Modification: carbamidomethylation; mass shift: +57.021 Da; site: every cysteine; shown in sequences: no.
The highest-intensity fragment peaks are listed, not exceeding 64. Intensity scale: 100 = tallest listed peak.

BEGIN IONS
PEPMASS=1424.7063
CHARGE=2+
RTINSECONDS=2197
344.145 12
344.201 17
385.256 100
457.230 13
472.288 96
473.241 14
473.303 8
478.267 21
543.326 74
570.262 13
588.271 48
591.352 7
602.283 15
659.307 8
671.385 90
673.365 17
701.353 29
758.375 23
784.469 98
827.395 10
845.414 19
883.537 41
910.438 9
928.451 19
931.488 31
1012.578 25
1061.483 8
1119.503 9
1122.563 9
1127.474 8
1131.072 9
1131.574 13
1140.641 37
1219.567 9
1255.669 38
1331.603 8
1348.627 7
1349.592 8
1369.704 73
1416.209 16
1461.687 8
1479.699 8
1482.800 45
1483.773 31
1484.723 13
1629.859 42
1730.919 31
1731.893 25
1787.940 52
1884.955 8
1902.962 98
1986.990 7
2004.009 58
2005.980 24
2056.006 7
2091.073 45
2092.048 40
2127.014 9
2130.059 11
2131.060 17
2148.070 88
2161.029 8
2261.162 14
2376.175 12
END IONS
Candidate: MLVEDLGSTN[+0.9840]GTFLNDQEVLQASPLR
Posterior probability: 0.99
Modifications: deamidation on N10
Molecular formula: C122H198N32O44S
Calculated mass: 2847.3960 Da
Precursor error: +0.7 ppm
Intensity explained: 81%
Bonds covered: 21 of 25
Protein's organism: Myxococcus xanthus
What each peak is: 385.256 y3 +PLR; 472.288 y4 +S; 543.326 y5 +A; 671.385 y6 +Q; 784.469 y7 +L; 883.537 y8 +V; 1012.578 y9 +E; 1140.641 y10 +Q; 1255.669 y11 +D; 1369.704 y12 +N; 1482.800 y13 +L; 1629.859 y14 +F; 1730.919 y15 +T; 1787.940 y16 +G; 1902.962 y17 +N[+0.9840]; 2004.009 y18 +T; 2148.070 y20 +GS; 2261.162 y21 +L; 1131.072 y21(2+); 2376.175 y22 +D; 344.201 b3 +MLV; 473.241 b4 +E; 588.271 b5 +D; 701.353 b6 +L; 758.375 b7 +G; 845.414 b8 +S; 1061.483 b10 +TN[+0.9840]; 1219.567 b12 +GT; 1479.699 b14 +FL; 1884.955 y17-18; 1986.990 y18-17; 2130.059 y20-18; 2131.060 y20-17; 1122.563 y21-17(2+); 570.262 b5-18; 827.395 b8-18; 928.451 b9-18; 1348.627 b13-18; 1349.592 b13-17; 1461.687 b14-18; 2161.029 b20-17; 1416.209 precursor-17(2+); 344.145 internal VED; 457.230 internal LVED; 1131.574 y21(2+) isotope

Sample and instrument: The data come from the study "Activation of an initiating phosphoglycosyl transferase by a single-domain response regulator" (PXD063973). Derived from Myxococcus xanthus DK 1622. The enzyme used for digestion was trypsin. Tandem mass spectra were obtained on Orbitrap Exploris 480 by means of HCD fragmentation.